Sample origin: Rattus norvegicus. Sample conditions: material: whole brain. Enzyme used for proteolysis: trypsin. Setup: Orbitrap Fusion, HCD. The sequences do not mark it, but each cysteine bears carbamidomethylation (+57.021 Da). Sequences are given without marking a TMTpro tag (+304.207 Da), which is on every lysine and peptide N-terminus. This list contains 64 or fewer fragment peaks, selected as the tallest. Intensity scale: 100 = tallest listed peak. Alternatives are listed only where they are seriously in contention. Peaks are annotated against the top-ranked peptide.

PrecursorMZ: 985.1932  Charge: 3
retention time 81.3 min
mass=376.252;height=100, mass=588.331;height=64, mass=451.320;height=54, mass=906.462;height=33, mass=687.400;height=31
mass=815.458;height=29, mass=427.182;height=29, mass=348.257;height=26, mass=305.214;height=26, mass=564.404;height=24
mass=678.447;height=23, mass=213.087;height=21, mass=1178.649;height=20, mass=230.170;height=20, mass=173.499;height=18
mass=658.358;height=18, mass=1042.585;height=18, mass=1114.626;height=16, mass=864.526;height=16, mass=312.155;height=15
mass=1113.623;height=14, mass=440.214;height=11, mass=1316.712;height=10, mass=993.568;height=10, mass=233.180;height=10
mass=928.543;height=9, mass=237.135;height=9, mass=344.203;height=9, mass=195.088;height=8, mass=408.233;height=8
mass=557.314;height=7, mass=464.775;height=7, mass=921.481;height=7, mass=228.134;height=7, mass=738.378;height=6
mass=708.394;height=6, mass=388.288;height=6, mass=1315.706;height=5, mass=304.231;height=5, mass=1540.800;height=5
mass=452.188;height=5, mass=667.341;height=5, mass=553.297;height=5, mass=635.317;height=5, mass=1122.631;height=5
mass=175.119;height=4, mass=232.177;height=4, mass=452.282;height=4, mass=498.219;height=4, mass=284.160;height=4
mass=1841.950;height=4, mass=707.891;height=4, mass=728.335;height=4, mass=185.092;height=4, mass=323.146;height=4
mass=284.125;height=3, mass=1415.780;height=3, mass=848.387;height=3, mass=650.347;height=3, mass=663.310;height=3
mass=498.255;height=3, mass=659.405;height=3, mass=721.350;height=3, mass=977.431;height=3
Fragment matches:
y1 451.320
y2 564.404
y3 678.447
y4 864.526
y5 993.568
y7 1178.649
y8 1315.706
y8 2+ 658.358
y9 2+ 707.891
b1 376.252
b3 588.331
b4 687.400
b5 815.458
b6 928.543
b7 1042.585
b8 1113.623
a1 348.257
a4 659.405
internal PD-CO 185.092
internal HG 195.088
internal PD 213.087
internal VQ 228.134
internal VH 237.135
internal APD 284.125
internal PDV 312.155
internal HGQ 323.146
internal PDVD 427.182
internal PDVQ 440.214
internal HGQE 452.188
internal PDVQL 553.297
internal PDVDVH 663.310
internal PDVQLN 667.341
intact tag 305.214
y9 2+ 13C 708.394
b8 13C 1114.626
Match: APDVQLNAPDVDVHGQEWNLK (0.99)
Modified residues: only the fixed ones
Matched intensity: 76%
Bonds covered: 15 of 20
Protein: AHNAK nucleoprotein (Ahnak, A0ABK0LFP9)
Protein positions: 2888-2908
Taxon: Rattus norvegicus
Stretches of unproven order: P2-D3, P9-D12, G15-Q16